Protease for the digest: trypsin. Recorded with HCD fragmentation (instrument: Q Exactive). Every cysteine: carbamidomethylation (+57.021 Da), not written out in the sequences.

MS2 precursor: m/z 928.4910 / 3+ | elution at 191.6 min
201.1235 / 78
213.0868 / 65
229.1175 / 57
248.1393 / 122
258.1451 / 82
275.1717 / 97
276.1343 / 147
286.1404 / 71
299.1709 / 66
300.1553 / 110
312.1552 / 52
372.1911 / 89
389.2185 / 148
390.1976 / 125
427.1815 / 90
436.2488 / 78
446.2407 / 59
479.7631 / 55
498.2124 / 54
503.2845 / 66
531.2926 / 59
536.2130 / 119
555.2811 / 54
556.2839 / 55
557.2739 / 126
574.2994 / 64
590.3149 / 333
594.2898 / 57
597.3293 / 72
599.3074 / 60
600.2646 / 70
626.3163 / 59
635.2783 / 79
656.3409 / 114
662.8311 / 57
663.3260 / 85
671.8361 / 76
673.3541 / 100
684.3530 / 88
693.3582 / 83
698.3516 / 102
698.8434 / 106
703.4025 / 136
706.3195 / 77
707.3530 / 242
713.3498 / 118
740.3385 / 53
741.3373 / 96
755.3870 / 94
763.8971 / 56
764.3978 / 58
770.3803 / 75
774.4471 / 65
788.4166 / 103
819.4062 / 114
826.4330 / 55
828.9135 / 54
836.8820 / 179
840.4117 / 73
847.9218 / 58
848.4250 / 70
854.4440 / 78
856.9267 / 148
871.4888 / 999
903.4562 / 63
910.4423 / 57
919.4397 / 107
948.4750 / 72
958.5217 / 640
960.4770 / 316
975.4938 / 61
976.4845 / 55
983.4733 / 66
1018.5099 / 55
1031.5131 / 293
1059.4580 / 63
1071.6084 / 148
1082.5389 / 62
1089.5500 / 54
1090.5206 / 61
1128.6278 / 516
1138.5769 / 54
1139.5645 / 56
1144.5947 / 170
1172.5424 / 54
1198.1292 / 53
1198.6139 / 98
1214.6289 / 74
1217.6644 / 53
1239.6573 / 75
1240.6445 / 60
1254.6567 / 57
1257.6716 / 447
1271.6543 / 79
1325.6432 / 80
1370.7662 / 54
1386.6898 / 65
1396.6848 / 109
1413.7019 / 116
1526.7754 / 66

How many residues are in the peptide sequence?
It contains 26 residues.

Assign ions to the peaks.
  275.1717 y2 +QK
  390.1976 y3 +D
  503.2845 y4 +I
  590.3149 y5 +S
  703.4025 y6 +I
  871.4888 y8 +PA
  436.2488 y8^2
  958.5217 y9 +S
  479.7631 y9^2
  1071.6084 y10 +L
  1128.6278 y11 +G
  1257.6716 y12 +E
  1370.7662 y13 +I
  1198.1292 y23^2
  1254.6567 y24^2 +L
  276.1343 b2 +QF
  389.2185 b3 +L
  446.2407 b4 +G
  574.2994 b5 +Q
  671.8361 b12^2
  1413.7019 b13 +A
  707.3530 b13^2
  1526.7754 b14 +I
  763.8971 b14^2
  856.9267 b16^2 +EG
  258.1451 y2-NH3
  1239.6573 y12-H2O
  1240.6445 y12-NH3
  372.1911 b3-NH3
  556.2839 b5-H2O
  557.2739 b5-NH3
  656.3409 b6-NH3
  770.3803 b7-H2O
  1325.6432 b12-NH3
  662.8311 b12-H2O^2
  663.3260 b12-NH3^2
  1396.6848 b13-NH3
  698.3516 b13-H2O^2
  698.8434 b13-NH3^2
  755.3870 b14-NH3^2
  819.4062 b15-H2O^2
  847.9218 b16-H2O^2
  948.4750 b18-NH3^2
  248.1393 a2
  201.1235 int. LS
  213.0868 int. PD
  229.1175 int. ID
  286.1404 int. VDA
  299.1709 int. LGQ
  300.1553 int. DAI
  312.1552 int. PDV
  427.1815 int. PDVD
  597.3293 int. PAISID
  764.3978 b14^2 M+1
  848.4250 b16-H2O^2 M+1

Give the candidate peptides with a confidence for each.
QFLGQVDKPDVDAIEGLSPAISIDQK
Assignment confidence: firm, 98%
Not ruled out: none

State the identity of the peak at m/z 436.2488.
The ion at m/z 436.2488 is y8^2, corresponding to the last 8 residues (PAISIDQK), charge 2+.